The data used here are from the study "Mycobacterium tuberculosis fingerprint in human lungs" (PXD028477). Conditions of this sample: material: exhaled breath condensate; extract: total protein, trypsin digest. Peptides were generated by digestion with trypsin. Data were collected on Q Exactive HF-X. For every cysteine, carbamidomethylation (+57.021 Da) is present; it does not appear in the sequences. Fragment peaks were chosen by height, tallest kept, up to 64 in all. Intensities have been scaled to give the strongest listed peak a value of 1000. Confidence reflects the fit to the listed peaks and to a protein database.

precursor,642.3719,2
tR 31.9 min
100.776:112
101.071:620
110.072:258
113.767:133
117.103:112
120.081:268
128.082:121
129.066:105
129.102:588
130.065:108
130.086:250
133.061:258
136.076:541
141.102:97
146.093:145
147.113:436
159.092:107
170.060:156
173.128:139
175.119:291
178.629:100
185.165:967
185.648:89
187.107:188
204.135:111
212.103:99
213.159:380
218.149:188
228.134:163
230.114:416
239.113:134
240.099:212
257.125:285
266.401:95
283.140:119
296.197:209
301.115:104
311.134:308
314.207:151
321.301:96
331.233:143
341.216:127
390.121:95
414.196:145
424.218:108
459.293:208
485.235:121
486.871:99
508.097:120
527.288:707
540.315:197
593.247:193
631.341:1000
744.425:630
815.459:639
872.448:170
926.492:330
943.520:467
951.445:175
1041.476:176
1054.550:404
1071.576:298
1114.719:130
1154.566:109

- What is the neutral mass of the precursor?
  Multiplying (m/z − 1.00728) by 2 gives a neutral mass of 1282.729 Da.

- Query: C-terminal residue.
  Lysine (K)

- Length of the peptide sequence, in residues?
  Its length is 12 residues.

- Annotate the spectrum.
  - y1 +K, 147.113
- y2 +A, 218.149
- y3 +L, 331.233
- y4 +Q, 459.293
- y6 +GD, 631.341
- y7 +I, 744.425
- y8 +A, 815.459
- y9 +Q, 943.520
- y10 +Q, 1071.576
- b2 +LV, 213.159
- b3 +Q, 341.216
- b5 +QA, 540.315
- y1-H2O, 129.102
- y1-NH3, 130.086
- y3-NH3, 314.207
- y9-NH3, 926.492
- y10-NH3, 1054.550
- y10-H2O++, 527.288
- a2, 185.165
- VQ internal, 228.134
- QQ internal, 257.125
- GDQ internal, 301.115
- IGDQ internal, 414.196
- Imm-Q, 101.071

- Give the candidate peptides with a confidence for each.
  LVQQAIGDQLAK
Probability: 99%
Could also be: -

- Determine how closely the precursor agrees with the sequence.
  The calculated m/z comes out at 642.3695, for an error of +3.7 ppm.

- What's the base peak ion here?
  The signal at m/z 631.341 is annotated y6: the last 6 residues (GDQLAK), charge 1+.